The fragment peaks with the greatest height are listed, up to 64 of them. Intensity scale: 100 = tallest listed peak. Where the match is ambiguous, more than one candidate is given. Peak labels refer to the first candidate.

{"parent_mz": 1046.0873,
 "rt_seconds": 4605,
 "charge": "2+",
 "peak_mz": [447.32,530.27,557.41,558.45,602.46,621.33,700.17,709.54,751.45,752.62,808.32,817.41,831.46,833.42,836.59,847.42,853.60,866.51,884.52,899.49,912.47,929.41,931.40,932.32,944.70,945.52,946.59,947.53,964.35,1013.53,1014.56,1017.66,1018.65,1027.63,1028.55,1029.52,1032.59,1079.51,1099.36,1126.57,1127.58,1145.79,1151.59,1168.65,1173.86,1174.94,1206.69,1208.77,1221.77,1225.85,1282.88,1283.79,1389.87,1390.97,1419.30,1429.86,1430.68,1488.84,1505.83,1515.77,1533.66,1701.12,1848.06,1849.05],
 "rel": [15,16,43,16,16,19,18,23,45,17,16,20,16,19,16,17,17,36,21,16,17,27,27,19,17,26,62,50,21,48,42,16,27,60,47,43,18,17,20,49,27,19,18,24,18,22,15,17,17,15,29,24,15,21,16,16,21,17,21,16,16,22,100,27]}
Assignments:
* 945.52 = y8
* 1145.79 = y10 +SI
* 831.46 = b8
* 946.59 = b9 +D
* 709.54 = b13²⁺
* 1701.12 = b16 +VIA
* 1848.06 = b17 +F
* 557.41 = y5-H2O
* 1389.87 = y12-H2O or a13
* 558.45 = y5-H2O M+1
* 1849.05 = b17 M+1
Call: LVMLLGGFDSIRDVIAFPK (prob. 0.90)
Molecular formula: C98H159N23O25S
Precursor mass error: +0.1 ppm
Share of listed intensity explained: 23%
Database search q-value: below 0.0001
From protein: Aspartate--tRNA(Asp/Asn) ligase (aspS, U1FEL5)
Position in protein: 541-559
Precursor neutral mass: 2090.160 Da
Stretches of unproven order: L1-F8, S10-I11, R12-D13, V14-A16, P18-K19

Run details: The biological source of the sample is Cutibacterium granulosum DSM 20700. enzyme=trypsin. MS instrument: Orbitrap Fusion Lumos | fragmentation: CID. MS2 resolution: low (0.5 m/z tolerance).